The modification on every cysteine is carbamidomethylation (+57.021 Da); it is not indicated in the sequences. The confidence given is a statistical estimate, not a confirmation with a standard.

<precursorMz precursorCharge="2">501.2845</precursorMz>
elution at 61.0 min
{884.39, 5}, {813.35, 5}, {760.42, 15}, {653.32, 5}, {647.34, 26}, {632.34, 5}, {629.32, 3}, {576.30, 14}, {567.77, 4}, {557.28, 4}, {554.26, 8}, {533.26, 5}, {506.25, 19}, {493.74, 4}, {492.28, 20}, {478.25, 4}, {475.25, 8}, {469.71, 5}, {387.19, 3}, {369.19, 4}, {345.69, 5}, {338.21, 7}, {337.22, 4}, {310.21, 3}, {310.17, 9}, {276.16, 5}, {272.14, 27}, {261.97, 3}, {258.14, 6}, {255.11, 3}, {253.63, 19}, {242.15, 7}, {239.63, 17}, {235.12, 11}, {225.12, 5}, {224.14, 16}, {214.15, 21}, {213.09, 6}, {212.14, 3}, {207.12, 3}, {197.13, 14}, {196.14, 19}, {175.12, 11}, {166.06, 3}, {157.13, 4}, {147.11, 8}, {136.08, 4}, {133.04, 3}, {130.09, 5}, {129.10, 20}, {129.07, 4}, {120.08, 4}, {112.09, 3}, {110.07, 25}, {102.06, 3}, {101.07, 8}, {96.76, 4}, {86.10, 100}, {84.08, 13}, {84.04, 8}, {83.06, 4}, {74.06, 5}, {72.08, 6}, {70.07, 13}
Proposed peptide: QLIATAQEK (0.99)
Monoisotopic mass: 1000.5553 Da
Precursor error: -0.9 ppm
Share of listed intensity explained: 52%
Cleavages seen: 6 of 8
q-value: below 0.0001
Source protein: ATP-citrate synthase (TRIADDRAFT_22398, B3RQH9)
Stretches of unproven order: Q1-L2, A6-Q7
Explained peaks: y1 147.11, y2 276.16, y4 475.25, y5 576.30, y6 647.34, y7 760.42, b2 242.15, y1-H2O 129.10, y1-NH3 130.09, y2-H2O 258.14, y3-NH3 387.19, y6-H2O 629.32, b2-H2O 224.14, b2-NH3 225.12, b3-H2O 337.22, b3-NH3 338.21, a1 101.07, a2 214.15, p-H2O++ 492.28, imm(T) 74.06, imm(E-H2O) 84.04, imm(K-NH3) 84.08, imm(L/I) 86.10, imm(E) 102.06
Probable co-eluting peptide: RDPHLACVSYER, charge 3, m/z 501.58; its peaks: y1 175.12, b2 272.14, b3 369.19, b4 506.25, y4 554.26, y5 653.32, y7 884.39

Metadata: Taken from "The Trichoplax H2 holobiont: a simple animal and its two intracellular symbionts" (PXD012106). This sample is of Trichoplax sp. H2 origin. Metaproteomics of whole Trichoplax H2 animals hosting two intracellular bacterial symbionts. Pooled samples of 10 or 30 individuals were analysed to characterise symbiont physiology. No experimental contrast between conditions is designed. Sample conditions: material: whole animals. The enzyme used for digestion was trypsin. Mass spectrometer: Q Exactive. Fragmentation method: HCD.